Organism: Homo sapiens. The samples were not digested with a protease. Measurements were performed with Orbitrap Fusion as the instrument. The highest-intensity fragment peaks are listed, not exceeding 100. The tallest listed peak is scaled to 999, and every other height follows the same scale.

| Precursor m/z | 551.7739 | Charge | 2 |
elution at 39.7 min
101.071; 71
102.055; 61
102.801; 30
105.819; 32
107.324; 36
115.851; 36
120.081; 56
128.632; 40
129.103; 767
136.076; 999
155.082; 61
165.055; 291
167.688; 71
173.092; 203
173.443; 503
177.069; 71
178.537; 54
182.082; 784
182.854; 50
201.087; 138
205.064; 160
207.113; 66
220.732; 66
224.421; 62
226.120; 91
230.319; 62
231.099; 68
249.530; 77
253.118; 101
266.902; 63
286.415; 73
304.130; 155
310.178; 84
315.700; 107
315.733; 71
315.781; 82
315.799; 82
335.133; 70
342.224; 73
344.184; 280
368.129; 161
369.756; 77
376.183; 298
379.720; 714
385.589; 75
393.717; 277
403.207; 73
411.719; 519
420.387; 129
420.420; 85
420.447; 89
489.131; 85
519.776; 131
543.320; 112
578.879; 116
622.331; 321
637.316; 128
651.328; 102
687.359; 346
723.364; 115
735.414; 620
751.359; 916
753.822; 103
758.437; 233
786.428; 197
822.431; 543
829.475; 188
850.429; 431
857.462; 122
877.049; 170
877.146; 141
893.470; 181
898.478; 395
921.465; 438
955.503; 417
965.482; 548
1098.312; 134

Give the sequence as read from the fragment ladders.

The precursor's neutral mass is 1101.533 Da, given m/z 551.7739 and charge 2+.

With water plus a proton (19.018) as the starting point, the y ladder from the C-terminus reads:
y1 182.082: +163.064 = Y
y2 253.118: +71.036 = A
y? 622.331: +369.213 = unidentified residues
y? 735.414: +113.083 = L/I
y? 898.478: +163.064 = Y
y? 955.503: +57.025 = G
From the end of the y ladder to the whole peptide (MH+): 147.04 = M(+15.99)

The b ladder begins at 1.007 (a proton) and is read from the N-terminus:
b2 205.064: +204.057 = perhaps C + T, or G + M(+15.99) (order unknown)
b3 368.129: +163.065 = Y
b5 637.316: +269.187 = perhaps L/I + R (order unknown)
b6 751.359: +114.043 = N
b7 850.429: +99.070 = V
b8 921.465: +71.036 = A
Remaining mass between the last b ion and MH+ - H2O: 163.06 = Y

Across the two ladders, b 637.316 to the complement of y 622.331: 156.10 = R

Matched to M(ox)GYIRNVAY, 1101.528 Da calc. These steps cannot tell L from I.

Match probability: 0.99
Peaks accounted for: 136.076 [immonium Y] | 177.069 [a2] | 182.082 [y1] | 205.064 [b2] | 253.118 [y2] | 304.130 [b3-CH4SO] | 368.129 [b3] | 376.183 [b6++] | 519.776 [parent-CH4SO++] | 622.331 [y5] | 637.316 [b5] | 687.359 [b6-CH4SO] | 723.364 [a6] | 735.414 [y6] | 751.359 [b6] | 786.428 [b7-CH4SO] | 822.431 [a7] | 850.429 [b7] | 857.462 [b8-CH4SO] | 893.470 [a8] | 898.478 [y7] | 921.465 [b8] | 955.503 [y8]